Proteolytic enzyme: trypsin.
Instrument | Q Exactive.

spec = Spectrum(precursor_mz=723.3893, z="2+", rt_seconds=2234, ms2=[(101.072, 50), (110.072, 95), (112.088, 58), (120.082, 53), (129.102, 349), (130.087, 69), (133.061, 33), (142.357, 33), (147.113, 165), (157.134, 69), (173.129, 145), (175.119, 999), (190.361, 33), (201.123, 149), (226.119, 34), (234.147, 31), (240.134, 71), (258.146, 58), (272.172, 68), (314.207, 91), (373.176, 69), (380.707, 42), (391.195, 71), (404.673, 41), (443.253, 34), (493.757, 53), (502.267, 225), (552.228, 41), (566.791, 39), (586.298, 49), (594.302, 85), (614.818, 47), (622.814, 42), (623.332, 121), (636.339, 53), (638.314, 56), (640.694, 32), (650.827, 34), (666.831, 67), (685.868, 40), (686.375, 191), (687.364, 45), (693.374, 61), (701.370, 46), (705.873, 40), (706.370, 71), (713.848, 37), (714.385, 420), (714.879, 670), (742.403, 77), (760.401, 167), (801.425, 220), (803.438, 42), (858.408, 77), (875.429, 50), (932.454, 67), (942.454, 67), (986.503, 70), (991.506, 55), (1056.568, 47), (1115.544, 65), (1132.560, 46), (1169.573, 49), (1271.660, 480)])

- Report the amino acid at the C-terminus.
  That is arginine (R).

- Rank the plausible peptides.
  SLIEKDVNRTDR
Confidence: almost certain, 99%

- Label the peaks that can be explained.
  175.119 is y1, 714.879 is prec-17^2+, 1271.660 is b11, 714.385 is prec-18^2+, 502.267 is y8^2+, 686.375 is b6, 760.401 is y6, 201.123 is b2, 173.129 is a2, 623.332 is y10^2+, 314.207 is b3, 858.408 is y7-17, 742.403 is y6-18, 240.134 is int(EK-18), 391.195 is y3, 986.503 is y8-17, 1115.544 is y9-17, 258.146 is int(EK), 112.088 is R-17 immonium, 493.757 is y8-17^2+, 636.339 is b11^2+, 875.429 is y7, 614.818 is y10-17^2+, 1132.560 is y9, 380.707 is y6^2+, 566.791 is y9^2+, 443.253 is b4

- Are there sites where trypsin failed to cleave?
  Yes: after K5 and R9 (2 in all).